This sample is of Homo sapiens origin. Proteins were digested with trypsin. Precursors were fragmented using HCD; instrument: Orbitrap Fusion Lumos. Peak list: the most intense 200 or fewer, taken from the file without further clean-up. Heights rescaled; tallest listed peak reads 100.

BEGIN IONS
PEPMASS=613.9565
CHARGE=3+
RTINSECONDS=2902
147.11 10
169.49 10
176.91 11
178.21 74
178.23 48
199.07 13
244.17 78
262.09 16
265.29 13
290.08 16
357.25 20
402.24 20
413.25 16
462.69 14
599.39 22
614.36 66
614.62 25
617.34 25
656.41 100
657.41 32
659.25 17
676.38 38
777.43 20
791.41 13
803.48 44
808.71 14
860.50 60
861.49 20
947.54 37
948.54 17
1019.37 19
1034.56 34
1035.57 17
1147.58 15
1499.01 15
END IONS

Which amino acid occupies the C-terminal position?
K (lysine).

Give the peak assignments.
147.11 y1 +K, 244.17 y2 +P, 357.25 y3 +L, 599.39 y4 +K(+114.04), 656.41 y5 +G, 803.48 y6 +F, 402.24 y6^2, 860.50 y7 +G, 947.54 y8 +S, 1034.56 y9 +S, 659.25 b7-18, 1019.37 b11-18, 262.09 int. TC(+57.02), 290.08 int. C(+57.02)E, 657.41 y5 M+1, 948.54 y8 M+1, 1035.57 y9 M+1

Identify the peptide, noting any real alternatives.
AATC(+57.02)EGSESSGFGK(+114.04)LPK
Estimated confidence: 99%

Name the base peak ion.
The signal at m/z 656.41 is annotated y5: the last 5 residues (GKLPK), charge 1+.

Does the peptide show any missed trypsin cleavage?
No site was missed.

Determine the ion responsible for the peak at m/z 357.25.
The signal at m/z 357.25 corresponds to y3, namely the last 3 residues (LPK), charge 1+.